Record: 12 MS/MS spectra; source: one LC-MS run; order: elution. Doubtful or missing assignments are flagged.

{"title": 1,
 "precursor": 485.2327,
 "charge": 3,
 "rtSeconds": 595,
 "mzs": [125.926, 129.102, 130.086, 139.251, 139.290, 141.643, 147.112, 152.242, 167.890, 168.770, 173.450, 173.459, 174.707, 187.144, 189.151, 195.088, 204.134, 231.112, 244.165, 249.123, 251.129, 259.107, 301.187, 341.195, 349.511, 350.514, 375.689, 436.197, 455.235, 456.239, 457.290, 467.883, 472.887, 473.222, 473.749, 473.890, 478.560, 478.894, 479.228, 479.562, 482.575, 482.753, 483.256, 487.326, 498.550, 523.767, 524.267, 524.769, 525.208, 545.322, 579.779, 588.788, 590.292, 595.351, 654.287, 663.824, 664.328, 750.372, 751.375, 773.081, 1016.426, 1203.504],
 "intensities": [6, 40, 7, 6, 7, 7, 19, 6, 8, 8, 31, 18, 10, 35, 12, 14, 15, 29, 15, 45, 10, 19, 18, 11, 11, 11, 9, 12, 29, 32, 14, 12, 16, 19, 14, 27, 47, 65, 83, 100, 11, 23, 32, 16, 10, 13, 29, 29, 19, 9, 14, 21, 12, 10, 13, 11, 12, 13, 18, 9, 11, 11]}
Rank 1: EFEHGNSGHRPGK as its M+2 isotope
Estimated confidence: near certain
Other contenders: -
Formula: C61H90N22O20
Theoretical neutral mass: 1450.6702 Da
Ions assigned:
mz,ion
129.102,y1-H2O
130.086,y1-NH3
147.112,y1
204.134,y2
249.123,a2
259.107,b2-H2O
301.187,y3
349.511,y10+++
455.235,y9++
457.290,y4
478.560,precursor-H2O+++
478.894,precursor-NH3+++
479.228,precursor-NH3+++ 13C
479.562,precursor-NH3+++ 13C2
523.767,y10++
524.267,y10++ 13C
524.769,y10++ 13C2
525.208,b4-H2O
579.779,y11-NH3++

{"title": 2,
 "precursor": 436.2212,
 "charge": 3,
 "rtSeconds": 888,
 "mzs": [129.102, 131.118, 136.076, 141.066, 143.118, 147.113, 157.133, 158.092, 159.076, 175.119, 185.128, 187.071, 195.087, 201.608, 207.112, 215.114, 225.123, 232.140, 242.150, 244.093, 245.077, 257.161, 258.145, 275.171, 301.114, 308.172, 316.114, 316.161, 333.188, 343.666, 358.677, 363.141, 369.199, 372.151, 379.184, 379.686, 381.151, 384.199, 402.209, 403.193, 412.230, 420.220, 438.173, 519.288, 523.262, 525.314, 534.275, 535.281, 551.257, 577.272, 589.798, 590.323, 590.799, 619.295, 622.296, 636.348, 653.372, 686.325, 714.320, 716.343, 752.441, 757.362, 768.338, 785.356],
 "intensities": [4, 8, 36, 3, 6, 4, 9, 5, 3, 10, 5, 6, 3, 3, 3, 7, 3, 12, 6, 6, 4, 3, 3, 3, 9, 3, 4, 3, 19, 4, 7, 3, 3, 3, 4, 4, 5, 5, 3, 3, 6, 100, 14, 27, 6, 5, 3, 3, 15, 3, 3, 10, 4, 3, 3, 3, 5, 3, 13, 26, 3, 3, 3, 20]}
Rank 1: NEHGIYAVSTGR as its M+3 isotope
Estimated confidence: near certain
Other contenders: -
Formula: C55H86N18O19
Theoretical neutral mass: 1302.6317 Da
Ions assigned:
mz,ion
136.076,imm Y
141.066,int(TG-H2O)
158.092,y1-NH3
159.076,int(TG)
175.119,y1
195.087,int(HG)
201.608,y4-H2O++
215.114,y2-NH3
232.140,y2
244.093,b2
258.145,int(AVS)
308.172,int(HGI)
316.161,y3-NH3
333.188,y3
363.141,b3-H2O
381.151,b3
402.209,y4-H2O
403.193,y4-NH3
420.220,y4
438.173,b4
519.288,y5
523.262,a5
551.257,b5
590.323,y6
686.325,a6
714.320,b6
757.362,a7
768.338,b7-NH3
785.356,b7

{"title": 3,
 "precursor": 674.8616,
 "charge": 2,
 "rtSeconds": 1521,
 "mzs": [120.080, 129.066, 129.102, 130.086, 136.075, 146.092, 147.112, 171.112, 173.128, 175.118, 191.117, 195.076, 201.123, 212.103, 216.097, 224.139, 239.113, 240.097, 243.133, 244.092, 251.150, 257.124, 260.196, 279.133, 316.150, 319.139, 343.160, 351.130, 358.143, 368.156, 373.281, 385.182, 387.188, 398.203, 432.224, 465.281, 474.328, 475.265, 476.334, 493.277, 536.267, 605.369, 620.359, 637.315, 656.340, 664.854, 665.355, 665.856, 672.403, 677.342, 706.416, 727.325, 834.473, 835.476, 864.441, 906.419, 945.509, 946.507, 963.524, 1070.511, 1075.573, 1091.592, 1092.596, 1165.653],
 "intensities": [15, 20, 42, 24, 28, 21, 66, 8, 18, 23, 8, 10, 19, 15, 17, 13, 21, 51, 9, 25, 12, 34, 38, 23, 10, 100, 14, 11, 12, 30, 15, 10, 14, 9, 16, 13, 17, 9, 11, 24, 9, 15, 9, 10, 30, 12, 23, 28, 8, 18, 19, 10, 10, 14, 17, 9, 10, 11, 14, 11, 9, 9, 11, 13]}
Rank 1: QQQQQTMTLLK as its M+2 isotope
Estimated confidence: near certain
Other contenders: -
Formula: C56H99N17O19S
Theoretical neutral mass: 1345.7024 Da
Ions assigned:
mz,ion
129.102,y1-H2O
130.086,y1-NH3
147.112,y1
239.113,b2-H2O
240.097,b2-NH3
257.124,b2
260.196,y2
368.156,b3-NH3
373.281,y3
385.182,b3
474.328,y4
605.369,y5
664.854,precursor-H2O++
665.355,precursor-H2O++ 13C
665.856,precursor-H2O++ 13C2
706.416,y6
834.473,y7
835.476,y7 13C
945.509,y8-NH3
946.507,y8-NH3 13C

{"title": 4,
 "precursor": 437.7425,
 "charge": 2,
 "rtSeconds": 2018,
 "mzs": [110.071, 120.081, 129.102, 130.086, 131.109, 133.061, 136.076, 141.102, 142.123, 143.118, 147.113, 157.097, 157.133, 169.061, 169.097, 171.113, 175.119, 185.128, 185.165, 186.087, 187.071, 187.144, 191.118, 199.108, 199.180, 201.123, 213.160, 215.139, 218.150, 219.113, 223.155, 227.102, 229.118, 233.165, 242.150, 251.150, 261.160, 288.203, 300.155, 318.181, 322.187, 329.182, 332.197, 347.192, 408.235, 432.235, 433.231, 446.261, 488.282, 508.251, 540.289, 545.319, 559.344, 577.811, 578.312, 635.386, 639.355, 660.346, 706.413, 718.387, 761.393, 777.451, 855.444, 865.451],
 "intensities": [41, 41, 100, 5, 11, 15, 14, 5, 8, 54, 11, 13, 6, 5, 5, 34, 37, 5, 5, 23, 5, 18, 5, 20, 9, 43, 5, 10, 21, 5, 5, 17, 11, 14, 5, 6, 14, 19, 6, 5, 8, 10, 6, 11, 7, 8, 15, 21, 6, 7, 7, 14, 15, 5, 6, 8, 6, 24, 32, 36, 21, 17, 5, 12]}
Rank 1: ITDLAWR
Estimated confidence: likely
Other contenders: -
Ions assigned:
mz,ion
175.119,y1
187.144,a2
215.139,b2
432.235,y3
545.319,y4
660.346,y5
761.393,y6

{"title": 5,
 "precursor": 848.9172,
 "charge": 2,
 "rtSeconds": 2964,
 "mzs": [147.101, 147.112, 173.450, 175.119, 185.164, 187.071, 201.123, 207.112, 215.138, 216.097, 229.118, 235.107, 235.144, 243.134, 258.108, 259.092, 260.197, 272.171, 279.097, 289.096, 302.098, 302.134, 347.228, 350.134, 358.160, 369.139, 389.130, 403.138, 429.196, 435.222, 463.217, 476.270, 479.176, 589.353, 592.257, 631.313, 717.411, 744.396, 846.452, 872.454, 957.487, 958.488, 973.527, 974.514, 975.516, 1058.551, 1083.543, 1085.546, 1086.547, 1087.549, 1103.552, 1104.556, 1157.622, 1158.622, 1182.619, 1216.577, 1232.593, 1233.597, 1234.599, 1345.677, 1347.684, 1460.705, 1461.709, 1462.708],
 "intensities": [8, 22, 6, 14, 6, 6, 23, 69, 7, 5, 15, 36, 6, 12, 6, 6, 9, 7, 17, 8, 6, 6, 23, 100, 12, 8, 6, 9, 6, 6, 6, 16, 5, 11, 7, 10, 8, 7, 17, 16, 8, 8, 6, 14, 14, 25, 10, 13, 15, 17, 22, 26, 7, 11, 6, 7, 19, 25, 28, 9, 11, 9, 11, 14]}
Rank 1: AYDLEEQEQLESLK as its M+2 isotope
Estimated confidence: very likely
Other contenders: -
Formula: C73H115N17O29
Theoretical neutral mass: 1693.8047 Da
Ions assigned:
mz,ion
147.112,y1
201.123,int(SL)
207.112,a2
215.138,int(LE-CO)
229.118,int(DL)
235.107,b2
243.134,int(LE)
258.108,int(EQ)
259.092,int(EE)
260.197,y2
279.097,int(YD)
347.228,y3
350.134,b3
358.160,int(DLE)
435.222,a4
463.217,b4
476.270,y4
589.353,y5
592.257,b5
717.411,y6
846.452,y7
957.487,y8-NH3
958.488,y8-NH3 13C
974.514,y8
975.516,y8 13C
1085.546,y9-H2O
1086.547,y9-H2O 13C
1087.549,y9-H2O 13C2
1103.552,y9
1104.556,y9 13C
1232.593,y10
1233.597,y10 13C
1234.599,y10 13C2
1345.677,y11
1460.705,y12
1461.709,y12 13C
1462.708,y12 13C2

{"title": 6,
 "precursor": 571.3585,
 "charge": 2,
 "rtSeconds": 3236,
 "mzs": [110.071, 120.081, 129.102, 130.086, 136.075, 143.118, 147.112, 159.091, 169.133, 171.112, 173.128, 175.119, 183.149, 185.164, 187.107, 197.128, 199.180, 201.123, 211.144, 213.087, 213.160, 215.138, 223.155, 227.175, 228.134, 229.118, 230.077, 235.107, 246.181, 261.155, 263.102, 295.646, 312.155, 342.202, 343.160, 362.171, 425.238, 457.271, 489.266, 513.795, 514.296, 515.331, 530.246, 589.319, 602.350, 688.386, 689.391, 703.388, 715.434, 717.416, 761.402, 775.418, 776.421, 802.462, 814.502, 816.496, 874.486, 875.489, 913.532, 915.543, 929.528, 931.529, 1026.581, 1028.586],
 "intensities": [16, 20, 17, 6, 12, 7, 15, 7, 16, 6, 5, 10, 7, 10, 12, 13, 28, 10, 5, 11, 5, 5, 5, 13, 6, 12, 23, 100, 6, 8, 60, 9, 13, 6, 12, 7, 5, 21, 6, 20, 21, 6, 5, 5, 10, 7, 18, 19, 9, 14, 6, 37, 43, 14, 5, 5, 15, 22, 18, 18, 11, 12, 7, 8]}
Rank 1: LIPEELAKVK as its M+2 isotope
Estimated confidence: likely
Other contenders: -
Ions assigned:
mz,ion
129.102,y1-H2O
130.086,y1-NH3
147.112,y1
199.180,a2
227.175,b2
246.181,y2
457.271,y8++
913.532,y8

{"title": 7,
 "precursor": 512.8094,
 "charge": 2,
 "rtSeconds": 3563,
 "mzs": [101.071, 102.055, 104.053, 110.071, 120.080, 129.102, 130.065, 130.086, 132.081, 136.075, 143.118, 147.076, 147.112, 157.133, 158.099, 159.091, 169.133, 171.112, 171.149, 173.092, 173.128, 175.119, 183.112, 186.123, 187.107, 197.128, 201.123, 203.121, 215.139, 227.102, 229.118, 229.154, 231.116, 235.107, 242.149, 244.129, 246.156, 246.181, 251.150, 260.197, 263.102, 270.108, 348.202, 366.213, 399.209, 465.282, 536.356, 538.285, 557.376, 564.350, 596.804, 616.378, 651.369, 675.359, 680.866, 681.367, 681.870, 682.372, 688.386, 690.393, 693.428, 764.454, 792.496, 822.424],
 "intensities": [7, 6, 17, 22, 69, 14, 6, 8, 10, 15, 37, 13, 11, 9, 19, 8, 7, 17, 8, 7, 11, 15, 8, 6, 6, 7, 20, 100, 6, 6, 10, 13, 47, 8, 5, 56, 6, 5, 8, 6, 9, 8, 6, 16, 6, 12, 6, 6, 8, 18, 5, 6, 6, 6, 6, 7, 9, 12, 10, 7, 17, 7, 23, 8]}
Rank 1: TRLLDYLK as its M+3 isotope
Estimated confidence: very likely
Other contenders: -
Formula: C47H80N12O13
Theoretical neutral mass: 1020.5968 Da
Ions assigned:
mz,ion
129.102,y1-H2O
130.086,y1-NH3
136.075,imm Y
147.112,y1
260.197,y2
538.285,y4
651.369,y5
764.454,y6

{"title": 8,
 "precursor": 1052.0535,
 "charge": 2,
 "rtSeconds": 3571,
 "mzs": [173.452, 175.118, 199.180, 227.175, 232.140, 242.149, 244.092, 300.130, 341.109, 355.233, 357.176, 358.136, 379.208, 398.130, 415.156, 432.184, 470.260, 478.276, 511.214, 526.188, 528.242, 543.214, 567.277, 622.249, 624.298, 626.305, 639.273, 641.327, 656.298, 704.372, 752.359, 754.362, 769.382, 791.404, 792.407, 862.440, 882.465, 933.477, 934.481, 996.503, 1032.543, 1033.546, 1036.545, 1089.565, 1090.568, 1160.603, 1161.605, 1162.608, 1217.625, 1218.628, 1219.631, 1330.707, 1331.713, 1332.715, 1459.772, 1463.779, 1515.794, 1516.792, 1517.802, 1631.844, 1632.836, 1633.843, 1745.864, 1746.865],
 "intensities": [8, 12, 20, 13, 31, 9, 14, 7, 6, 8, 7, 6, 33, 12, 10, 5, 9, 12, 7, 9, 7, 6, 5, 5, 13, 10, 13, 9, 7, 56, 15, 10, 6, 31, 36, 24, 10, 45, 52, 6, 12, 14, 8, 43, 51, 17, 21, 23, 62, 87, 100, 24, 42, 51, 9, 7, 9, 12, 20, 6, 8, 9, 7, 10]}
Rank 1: LLQADGQLGTGVSASPEVFGR as its M+1 isotope
Estimated confidence: very likely
Other contenders: -
Formula: C91H148N26O31
Theoretical neutral mass: 2101.0804 Da
Ions assigned:
mz,ion
175.118,y1
199.180,a2
227.175,b2
232.140,y2
355.233,b3
379.208,y3
478.276,y4
704.372,y6
791.404,y7
792.407,y7 13C
862.440,y8
1036.545,b11-H2O

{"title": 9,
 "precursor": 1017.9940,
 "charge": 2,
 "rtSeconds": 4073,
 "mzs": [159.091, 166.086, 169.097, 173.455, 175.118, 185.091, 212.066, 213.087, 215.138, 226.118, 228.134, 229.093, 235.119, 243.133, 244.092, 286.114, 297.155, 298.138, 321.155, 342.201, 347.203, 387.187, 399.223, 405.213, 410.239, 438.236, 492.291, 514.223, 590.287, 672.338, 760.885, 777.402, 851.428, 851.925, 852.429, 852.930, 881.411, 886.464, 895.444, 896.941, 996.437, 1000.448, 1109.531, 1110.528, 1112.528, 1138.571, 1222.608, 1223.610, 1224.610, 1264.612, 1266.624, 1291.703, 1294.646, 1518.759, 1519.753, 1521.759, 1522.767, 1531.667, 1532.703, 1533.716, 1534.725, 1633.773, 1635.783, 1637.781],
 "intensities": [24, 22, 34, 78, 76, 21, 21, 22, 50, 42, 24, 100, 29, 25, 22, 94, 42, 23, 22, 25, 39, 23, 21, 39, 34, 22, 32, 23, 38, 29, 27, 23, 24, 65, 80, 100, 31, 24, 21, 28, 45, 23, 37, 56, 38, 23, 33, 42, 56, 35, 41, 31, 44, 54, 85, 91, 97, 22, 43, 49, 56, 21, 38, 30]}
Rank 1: NNGIDPQALIDQYGADTAR as its M+3 isotope
Estimated confidence: near certain
Other contenders: -
Formula: C85H134N26O32
Theoretical neutral mass: 2030.9657 Da
Ions assigned:
mz,ion
175.118,y1
212.066,b2-NH3
229.093,b2
244.092,int(GAD)
286.114,b3
297.155,int(PQA)
342.201,int(LID)
347.203,y3
410.239,int(PQAL)
514.223,b5
590.287,y6
881.411,y8
996.437,y9
1109.531,y10
1110.528,y10 13C
1222.608,y11
1223.610,y11 13C
1224.610,y11 13C2
1518.759,y14
1519.753,y14 13C
1633.773,y15

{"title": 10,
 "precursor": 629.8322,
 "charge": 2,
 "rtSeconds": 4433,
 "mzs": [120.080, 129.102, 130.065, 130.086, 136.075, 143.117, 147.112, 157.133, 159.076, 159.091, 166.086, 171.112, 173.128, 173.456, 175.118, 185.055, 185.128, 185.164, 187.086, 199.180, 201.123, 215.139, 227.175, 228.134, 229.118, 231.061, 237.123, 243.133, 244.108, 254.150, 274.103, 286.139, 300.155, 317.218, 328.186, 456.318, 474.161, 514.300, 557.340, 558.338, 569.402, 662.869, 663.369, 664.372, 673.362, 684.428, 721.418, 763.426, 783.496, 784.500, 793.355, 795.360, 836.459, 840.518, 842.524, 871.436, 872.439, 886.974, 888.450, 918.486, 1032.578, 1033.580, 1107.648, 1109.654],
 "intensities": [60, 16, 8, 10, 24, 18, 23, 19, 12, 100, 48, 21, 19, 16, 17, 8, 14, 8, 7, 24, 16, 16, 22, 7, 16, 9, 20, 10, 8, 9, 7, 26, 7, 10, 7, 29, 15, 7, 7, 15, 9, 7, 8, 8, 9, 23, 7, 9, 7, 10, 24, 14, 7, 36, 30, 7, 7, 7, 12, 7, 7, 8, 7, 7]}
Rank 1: DDWGVEVPLVK as its M+2 isotope
Estimated confidence: near certain
Other contenders: -
Formula: C58H89N13O18
Theoretical neutral mass: 1255.6449 Da
Ions assigned:
mz,ion
129.102,y1-H2O
130.086,y1-NH3
147.112,y1
159.091,imm W
231.061,b2
286.139,int(GVE)
328.186,int(VEV)
456.318,y4
474.161,b4
684.428,y6
783.496,y7
784.500,y7 13C
840.518,y8

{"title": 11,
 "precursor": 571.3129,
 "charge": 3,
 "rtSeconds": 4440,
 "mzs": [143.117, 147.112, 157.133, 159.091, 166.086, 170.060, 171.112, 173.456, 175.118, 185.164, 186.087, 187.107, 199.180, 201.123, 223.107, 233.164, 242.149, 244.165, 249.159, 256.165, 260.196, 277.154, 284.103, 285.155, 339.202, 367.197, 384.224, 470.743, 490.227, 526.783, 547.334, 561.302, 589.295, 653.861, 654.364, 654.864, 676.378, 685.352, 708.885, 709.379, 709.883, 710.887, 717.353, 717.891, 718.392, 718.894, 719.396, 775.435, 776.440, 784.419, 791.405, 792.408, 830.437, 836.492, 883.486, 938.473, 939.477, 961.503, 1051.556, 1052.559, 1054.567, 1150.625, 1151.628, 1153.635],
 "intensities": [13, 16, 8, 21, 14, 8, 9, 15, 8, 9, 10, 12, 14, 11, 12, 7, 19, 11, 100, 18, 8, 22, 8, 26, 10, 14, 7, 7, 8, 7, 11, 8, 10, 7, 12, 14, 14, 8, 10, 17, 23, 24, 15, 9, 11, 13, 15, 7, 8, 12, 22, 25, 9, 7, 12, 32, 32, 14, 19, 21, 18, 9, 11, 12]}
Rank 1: YLQGVVLFDEFRPK as its M+1 isotope
Estimated confidence: near certain
Other contenders: -
Formula: C82H123N19O21
Theoretical neutral mass: 1709.9141 Da
Ions assigned:
mz,ion
147.112,y1
244.165,y2
249.159,a2
256.165,int(GVV)
277.154,b2
285.155,int(QGV)
384.224,int(QGVV)
547.334,y4
561.302,b5
653.861,y11++
654.364,y11++ 13C
654.864,y11++ 13C2
676.378,y5
708.885,y12-H2O++
709.379,y12-NH3++
709.883,y12-NH3++ 13C
717.891,y12++
718.392,y12++ 13C
718.894,y12++ 13C2
719.396,y12++ 13C3
791.405,y6
792.408,y6 13C
938.473,y7
939.477,y7 13C
1051.556,y8
1052.559,y8 13C
1150.625,y9
1151.628,y9 13C

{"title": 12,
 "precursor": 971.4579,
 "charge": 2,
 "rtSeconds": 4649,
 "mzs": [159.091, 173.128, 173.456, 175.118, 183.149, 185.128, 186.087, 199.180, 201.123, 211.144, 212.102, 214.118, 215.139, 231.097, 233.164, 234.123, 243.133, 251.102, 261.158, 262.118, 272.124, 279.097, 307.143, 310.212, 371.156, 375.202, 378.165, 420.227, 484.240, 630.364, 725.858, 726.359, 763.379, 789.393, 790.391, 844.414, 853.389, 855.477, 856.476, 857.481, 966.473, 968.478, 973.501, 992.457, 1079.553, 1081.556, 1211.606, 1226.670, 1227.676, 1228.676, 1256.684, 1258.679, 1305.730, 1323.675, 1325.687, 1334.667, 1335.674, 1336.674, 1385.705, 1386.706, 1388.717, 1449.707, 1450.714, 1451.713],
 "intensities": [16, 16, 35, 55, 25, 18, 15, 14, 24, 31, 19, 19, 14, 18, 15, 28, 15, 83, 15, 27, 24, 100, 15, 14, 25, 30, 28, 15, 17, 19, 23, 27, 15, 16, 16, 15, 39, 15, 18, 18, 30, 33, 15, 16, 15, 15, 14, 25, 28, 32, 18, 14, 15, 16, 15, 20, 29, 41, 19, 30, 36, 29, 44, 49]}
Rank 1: DYVNPGSEILSAEM[+15.9949]MLR as its M+1 isotope
Estimated confidence: toss-up
Other contenders: DYVNPGSEILSAEMM[+15.9949]LR as its M+1 isotope, long shot
Ions assigned (top candidate):
mz,ion
175.118,y1
251.102,a2
279.097,b2
371.156,int(PGSE)
378.165,b3
484.240,int(PGSEI)
789.393,y7-CH4SO
790.391,y7-CH4SO 13C
853.389,y7
966.473,y8
1079.553,y9
1385.705,y13-CH4SO
1386.706,y13-CH4SO 13C
1449.707,y13
1450.714,y13 13C
1451.713,y13 13C2

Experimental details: The enzyme used for digestion was trypsin. Which instrument and fragmentation? Orbitrap Fusion and HCD.